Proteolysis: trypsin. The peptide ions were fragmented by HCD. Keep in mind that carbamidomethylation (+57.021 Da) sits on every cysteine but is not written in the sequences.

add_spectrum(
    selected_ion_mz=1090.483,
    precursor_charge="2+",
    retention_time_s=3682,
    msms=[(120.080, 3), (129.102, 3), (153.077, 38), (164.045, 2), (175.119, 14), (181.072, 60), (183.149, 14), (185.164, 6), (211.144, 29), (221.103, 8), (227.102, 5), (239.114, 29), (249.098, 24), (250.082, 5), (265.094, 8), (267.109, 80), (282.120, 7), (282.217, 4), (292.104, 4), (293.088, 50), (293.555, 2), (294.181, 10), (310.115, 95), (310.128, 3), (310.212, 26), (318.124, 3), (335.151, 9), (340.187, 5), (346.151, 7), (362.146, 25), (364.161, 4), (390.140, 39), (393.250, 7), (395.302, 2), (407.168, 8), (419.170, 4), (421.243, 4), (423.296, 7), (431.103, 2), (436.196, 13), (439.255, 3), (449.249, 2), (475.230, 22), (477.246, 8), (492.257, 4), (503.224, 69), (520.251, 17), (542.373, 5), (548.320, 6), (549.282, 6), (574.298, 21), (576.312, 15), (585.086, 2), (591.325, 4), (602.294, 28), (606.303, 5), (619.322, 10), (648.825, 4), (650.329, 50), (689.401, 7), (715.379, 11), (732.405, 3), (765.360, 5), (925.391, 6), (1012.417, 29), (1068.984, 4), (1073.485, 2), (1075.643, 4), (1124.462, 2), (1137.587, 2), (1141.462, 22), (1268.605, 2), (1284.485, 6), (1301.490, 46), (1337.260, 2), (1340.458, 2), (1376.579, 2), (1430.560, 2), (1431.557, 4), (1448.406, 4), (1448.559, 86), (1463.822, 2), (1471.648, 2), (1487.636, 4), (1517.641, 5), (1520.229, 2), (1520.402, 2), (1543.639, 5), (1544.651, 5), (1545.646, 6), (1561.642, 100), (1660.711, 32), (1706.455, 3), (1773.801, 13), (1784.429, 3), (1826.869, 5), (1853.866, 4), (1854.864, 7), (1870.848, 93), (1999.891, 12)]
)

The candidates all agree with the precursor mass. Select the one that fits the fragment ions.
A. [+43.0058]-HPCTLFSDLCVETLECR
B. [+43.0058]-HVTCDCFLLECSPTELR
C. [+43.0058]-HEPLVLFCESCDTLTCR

(C)
Matched b and y ion counts: 4 for A, 3 for B and 22 for C.

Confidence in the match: 99%
Fragment ions:
* 120.08 = imm. F
* 153.08 = a1
* 175.12 = y1
* 181.07 = b1
* 183.15 = internal PL-CO
* 211.14 = internal PL
* 227.10 = internal EP
* 282.12 = a2
* 292.10 = b2-H2O
* 310.12 = b2
* 310.21 = internal PLV
* 318.12 = y2-NH3
* 335.15 = y2
* 340.19 = internal EPL
* 407.17 = b3
* 419.17 = y3-NH3
* 423.30 = internal PLVL
* 436.20 = y3
* 439.26 = internal EPLV
* 492.26 = a4
* 520.25 = b4
* 549.28 = y4
* 591.33 = a5
* 619.32 = b5
* 650.33 = y5
* 732.41 = b6
* 765.36 = y6
* 925.39 = y7
* 1012.42 = y8
* 1141.46 = y9
* 1301.49 = y10
* 1430.56 = y11-H2O
* 1431.56 = y11-H2O M+1
* 1448.56 = y11
* 1543.64 = y12-H2O
* 1544.65 = y12-H2O M+1
* 1545.65 = y12-H2O M+2
* 1561.64 = y12
* 1660.71 = y13
* 1773.80 = y14
* 1870.85 = y15
* 1999.89 = y16